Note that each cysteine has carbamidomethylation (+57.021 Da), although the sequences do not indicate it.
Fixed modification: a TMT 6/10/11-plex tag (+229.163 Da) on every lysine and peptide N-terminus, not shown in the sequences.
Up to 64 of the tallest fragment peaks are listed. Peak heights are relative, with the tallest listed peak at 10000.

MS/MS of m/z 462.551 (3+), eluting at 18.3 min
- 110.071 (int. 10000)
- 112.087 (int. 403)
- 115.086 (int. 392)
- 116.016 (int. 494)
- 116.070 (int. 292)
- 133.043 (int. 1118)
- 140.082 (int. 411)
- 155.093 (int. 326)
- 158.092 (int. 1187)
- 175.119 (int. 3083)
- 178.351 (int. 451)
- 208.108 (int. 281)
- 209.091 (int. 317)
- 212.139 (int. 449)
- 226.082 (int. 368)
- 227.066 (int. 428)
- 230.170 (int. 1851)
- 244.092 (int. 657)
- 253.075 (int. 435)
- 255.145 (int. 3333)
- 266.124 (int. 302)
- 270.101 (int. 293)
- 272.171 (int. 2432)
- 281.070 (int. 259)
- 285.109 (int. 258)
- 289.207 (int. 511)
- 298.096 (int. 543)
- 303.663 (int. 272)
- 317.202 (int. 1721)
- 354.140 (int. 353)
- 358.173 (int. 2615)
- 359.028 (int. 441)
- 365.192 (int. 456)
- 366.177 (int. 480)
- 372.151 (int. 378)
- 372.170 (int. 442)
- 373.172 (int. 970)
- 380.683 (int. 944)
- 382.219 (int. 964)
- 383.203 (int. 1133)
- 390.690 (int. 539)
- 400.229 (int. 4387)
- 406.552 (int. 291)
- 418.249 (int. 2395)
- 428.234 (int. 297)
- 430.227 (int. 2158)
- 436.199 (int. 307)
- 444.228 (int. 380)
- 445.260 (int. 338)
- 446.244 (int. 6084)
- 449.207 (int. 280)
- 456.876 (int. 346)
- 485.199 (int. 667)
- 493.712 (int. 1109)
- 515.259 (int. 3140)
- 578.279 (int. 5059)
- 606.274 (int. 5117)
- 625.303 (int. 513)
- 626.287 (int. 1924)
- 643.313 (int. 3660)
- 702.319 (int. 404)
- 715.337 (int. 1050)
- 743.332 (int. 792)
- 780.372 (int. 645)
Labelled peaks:
* 175.119 = y_1
* 272.171 = y_2
* 400.229 = y_3
* 515.259 = y_4
* 643.313 = y_5
* 780.372 = y_6
* 390.690 = y_6++
* 317.202 = b_1
* 446.244 = b_2
* 606.274 = b_3
* 743.332 = b_4
* 372.170 = b_4++
* 436.199 = b_5++
* 493.712 = b_6++
* 158.092 = y_1-NH3
* 255.145 = y_2-NH3
* 382.219 = y_3-H2O
* 383.203 = y_3-NH3
* 625.303 = y_5-H2O
* 626.287 = y_5-NH3
* 428.234 = b_2-H2O
* 485.199 = b_6-NH3++
* 289.207 = a_1
* 418.249 = a_2
* 578.279 = a_3
* 715.337 = a_4
* 456.876 = p-NH3+++
* 244.092 = QD internal
* 266.124 = HQ internal
* 270.101 = CH-CO internal
* 298.096 = CH internal
* 372.151 = QDQ internal
* 110.071 = imm H
* 112.087 = imm R-NH3
* 133.043 = imm C(cam)
* 230.170 = tag ion
Suggested sequence: SECHQDQPR
How sure: 99%
Mods: only the fixed ones; Matched intensity: 81%; Bonds covered: 8 of 8; Observed mass: 1384.631 Da

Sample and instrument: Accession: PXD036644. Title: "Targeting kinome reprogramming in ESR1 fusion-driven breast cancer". Species in the dataset: Homo sapiens and Mus musculus. Sample details: material: patient-derived xenograft tumor; clinical group: ER-positive breast cancer; fraction: 04. Proteins were subjected to digestion with trypsin. Fragmentation: HCD; instrument: LTQ Orbitrap.